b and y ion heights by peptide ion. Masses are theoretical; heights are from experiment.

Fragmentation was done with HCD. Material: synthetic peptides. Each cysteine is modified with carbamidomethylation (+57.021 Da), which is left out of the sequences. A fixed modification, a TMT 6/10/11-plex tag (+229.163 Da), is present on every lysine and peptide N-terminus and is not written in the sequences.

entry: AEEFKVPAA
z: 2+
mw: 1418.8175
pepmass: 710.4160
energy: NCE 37
mzs: [258.145, 301.207, 357.213, 430.250, 532.313, 559.292, 581.847, 630.374, 665.892, 706.361, 714.471, 861.540, 990.582, 1063.619, 1119.625, 1162.687]
intensities: [19, 12, 3, 16, 87, 17, 100, 6, 24, 12, 6, 6, 6, 10, 5, 5]
ion: ["y(3)", "b(1)", "y(4)", "b(2)", "b(5)++", "b(3)", "b(6)++", "b(7)++", "b(8)++", "b(4)", "y(5)", "y(6)", "y(7)", "b(5)", "y(8)", "b(6)"]

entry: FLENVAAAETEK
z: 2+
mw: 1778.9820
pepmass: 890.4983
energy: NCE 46
mzs: [376.276, 377.239, 490.323, 505.318, 606.366, 619.365, 733.408, 735.409, 806.446, 832.477, 877.483, 903.514, 948.520, 974.551]
intensities: [27, 100, 37, 9, 9, 45, 48, 3, 3, 12, 2, 8, 2, 3]
ion: ["y(1)", "b(1)", "b(2)", "y(2)", "y(3)", "b(3)", "b(4)", "y(4)", "y(5)", "b(5)", "y(6)", "b(6)", "y(7)", "b(7)"]

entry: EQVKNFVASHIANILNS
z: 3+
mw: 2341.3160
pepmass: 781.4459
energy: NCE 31
mzs: [220.093, 333.177, 602.858, 652.392, 687.911, 731.427, 799.956, 856.498, 892.017, 949.038, 1005.580, 1062.123]
intensities: [20, 13, 13, 33, 40, 93, 100, 40, 33, 40, 20, 7]
ion: ["y(2)", "y(3)", "b(6)++", "b(7)++", "b(8)++", "b(9)++", "b(10)++", "b(11)++", "b(12)++", "b(13)++", "b(14)++", "b(15)++"]

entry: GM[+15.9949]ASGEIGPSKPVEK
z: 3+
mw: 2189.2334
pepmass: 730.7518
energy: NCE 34
mzs: [287.192, 351.223, 376.276, 434.227, 505.318, 529.852, 573.368, 592.296, 604.387, 621.895, 650.405, 701.440, 706.948, 745.408, 771.469, 778.360, 799.980, 843.496, 879.014, 891.444, 907.990, 948.466, 1058.697, 1299.804]
intensities: [8, 2, 24, 3, 11, 12, 2, 3, 5, 34, 48, 100, 26, 36, 2, 13, 15, 13, 16, 6, 6, 4, 2, 3]
ion: ["b(1)", "y(4)++", "y(1)", "b(2)", "y(2)", "y(5)++", "y(6)++", "b(4)", "y(3)", "y(7)++", "y(8)++", "y(4)", "y(9)++", "b(11)++", "y(10)++", "b(6)", "y(11)++", "y(12)++", "y(13)++", "b(7)", "b(14)++", "b(8)", "y(5)", "y(8)"]